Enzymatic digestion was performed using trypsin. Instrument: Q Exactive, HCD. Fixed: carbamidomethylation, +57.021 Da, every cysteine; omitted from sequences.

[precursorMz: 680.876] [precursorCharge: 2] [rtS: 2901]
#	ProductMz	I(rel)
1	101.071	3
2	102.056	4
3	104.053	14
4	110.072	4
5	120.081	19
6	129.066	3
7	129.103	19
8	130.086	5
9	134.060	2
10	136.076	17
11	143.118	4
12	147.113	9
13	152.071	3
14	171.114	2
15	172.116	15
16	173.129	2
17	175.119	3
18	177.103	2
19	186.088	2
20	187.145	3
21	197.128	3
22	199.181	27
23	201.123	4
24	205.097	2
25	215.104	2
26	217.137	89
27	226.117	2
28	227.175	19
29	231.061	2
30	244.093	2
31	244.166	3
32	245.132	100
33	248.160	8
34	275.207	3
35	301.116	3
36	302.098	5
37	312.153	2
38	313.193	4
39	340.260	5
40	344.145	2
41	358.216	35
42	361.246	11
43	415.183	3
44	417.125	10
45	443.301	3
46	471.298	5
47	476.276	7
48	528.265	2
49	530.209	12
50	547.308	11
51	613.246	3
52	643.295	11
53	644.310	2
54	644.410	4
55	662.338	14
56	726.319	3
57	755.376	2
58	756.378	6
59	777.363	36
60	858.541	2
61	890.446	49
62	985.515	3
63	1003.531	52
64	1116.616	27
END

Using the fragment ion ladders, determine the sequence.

Precursor record: m/z 680.876 | charge 2+ | neutral mass 1359.737 Da.

The y ladder begins at 19.018 (water plus a proton) and is read from the C-terminus:
y1 147.113: +128.095 = K
y2 248.160: +101.047 = T
y3 361.246: +113.086 = L/I
y4 476.276: +115.030 = D
y5 547.308: +71.032 = A
y6 662.338: +115.030 = D
y7 777.363: +115.025 = D
y8 890.446: +113.083 = L/I
y9 1003.531: +113.085 = L/I
y10 1116.616: +113.085 = L/I
Remainder from the last y ion to MH+: 244.13 = maybe F + P, or L/I + M; order not shown

The b ladder begins at 1.007 (a proton) and is read from the N-terminus:
b2 245.132: +244.125 = maybe F + P, or L/I + M; order not shown
b3 358.216: +113.084 = L/I
b4 471.298: +113.082 = L/I

That gives [gap 244.125]LLLDDADLTK; these steps do not settle the rest. Each L may be isoleucine.

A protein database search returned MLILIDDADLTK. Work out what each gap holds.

Gap 244.125 -> ML (244.125)
The peptide's calculated mass is 1359.732 Da.

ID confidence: 0.99
Ion assignments: 104.053 is Imm-M, 129.103 is y1-H2O, 130.086 is y1-NH3, 147.113 is y1, 199.181 is internal-LI-CO, 217.137 is a2, 227.175 is internal-LI, 231.061 is internal-DD, 245.132 is b2, 248.160 is y2, 302.098 is internal-DDA, 340.260 is internal-LIL, 344.145 is internal-IDD, 358.216 is b3, 361.246 is y3, 415.183 is internal-IDDA, 417.125 is internal-DDAD, 471.298 is b4, 476.276 is y4, 547.308 is y5, 662.338 is y6, 777.363 is y7, 890.446 is y8, 985.515 is y9-H2O, 1003.531 is y9, 1116.616 is y10